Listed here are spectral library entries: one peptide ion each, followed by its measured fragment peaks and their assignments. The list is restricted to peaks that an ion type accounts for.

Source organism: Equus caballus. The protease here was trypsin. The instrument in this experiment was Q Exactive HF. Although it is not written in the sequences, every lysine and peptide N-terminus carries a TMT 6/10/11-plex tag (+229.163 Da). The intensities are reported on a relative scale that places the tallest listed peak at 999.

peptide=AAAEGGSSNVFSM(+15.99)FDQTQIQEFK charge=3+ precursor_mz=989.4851
> 120.081; 416 = immonium F
> 202.082; 96 = internal-SN
> 212.103; 118 = internal-QT-H2O
> 230.113; 178 = internal-QT
> 230.170; 578 = whole tag
> 235.074; 254 = internal-SM(+15.99)
> 242.150; 66 = internal-QI
> 244.093; 79 = internal-DQ
> 263.102; 67 = internal-FD
> 267.116; 85 = internal-M(+15.99)F-CO
> 295.111; 93 = internal-M(+15.99)F
> 301.207; 166 = b1+
> 364.132; 88 = internal-FSM(+15.99)-H2O
> 372.244; 221 = b2+
> 376.275; 794 = y1+
> 382.143; 112 = internal-FSM(+15.99)
> 391.161; 67 = internal-FDQ
> 410.137; 84 = internal-M(+15.99)FD
> 443.281; 274 = b3+
> 497.170; 76 = internal-SM(+15.99)FD
> 523.344; 826 = y2+
> 544.329; 66 = a4+
> 572.324; 470 = b4+
> 629.345; 206 = b5+
> 634.376; 95 = y3-H2O+
> 652.386; 588 = y3+
> 686.367; 334 = b6+
> 745.403; 110 = a7+
> 755.387; 91 = b7-H2O+
> 762.434; 135 = y4-H2O+
> 763.418; 251 = y4-NH3+
> 773.398; 330 = b7+
> 780.445; 747 = y4+
> 842.420; 174 = b8-H2O+
> 860.430; 216 = b8+
> 893.529; 464 = y5+
> 946.480; 117 = a9+
> 956.462; 136 = b9-H2O+
> 974.473; 999 = b9+
> 1004.562; 106 = y6-NH3+
> 1021.587; 196 = y6+
> 1045.548; 172 = a10+
> 1073.542; 580 = b10+
> 1122.635; 198 = y7+
> 1192.616; 70 = a11+
> 1220.610; 278 = b11+
> 1250.697; 66 = y8+
> 1307.643; 104 = b12+
> 1365.721; 71 = y9+
Certainty: very strong

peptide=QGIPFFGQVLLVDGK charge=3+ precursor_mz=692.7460
> 120.081; 700 = immonium F
> 177.102; 18 = internal-FG-CO
> 185.165; 69 = internal-VL-CO
> 186.087; 108 = internal-GQ
> 199.180; 46 = internal-LL-CO
> 205.097; 89 = internal-FG
> 213.159; 49 = internal-VL
> 217.133; 78 = internal-PF-CO
> 227.175; 47 = internal-LL
> 230.170; 196 = whole tag
> 245.128; 119 = internal-PF
> 285.155; 19 = internal-GQV
> 333.155; 135 = internal-FGQ
> 358.228; 44 = b1+
> 376.275; 111 = y1+
> 392.196; 50 = internal-PFF
> 415.250; 190 = b2+
> 433.297; 673 = y2+
> 449.217; 51 = internal-PFFG
> 500.339; 184 = a3+
> 528.334; 999 = b3+
> 530.314; 21 = y3-H2O+
> 548.324; 486 = y3+
> 577.276; 149 = internal-PFFGQ
> 625.386; 28 = b4+
> 647.392; 348 = y4+
> 744.460; 70 = a5+
> 760.476; 190 = y5+
> 772.455; 745 = b5+
> 873.560; 96 = y6+
> 891.529; 28 = a6+
> 919.523; 120 = b6+
> 976.544; 122 = b7+
> 1076.606; 32 = a8+
> 1104.603; 210 = b8+
> 1203.674; 32 = b9+
Certainty: very strong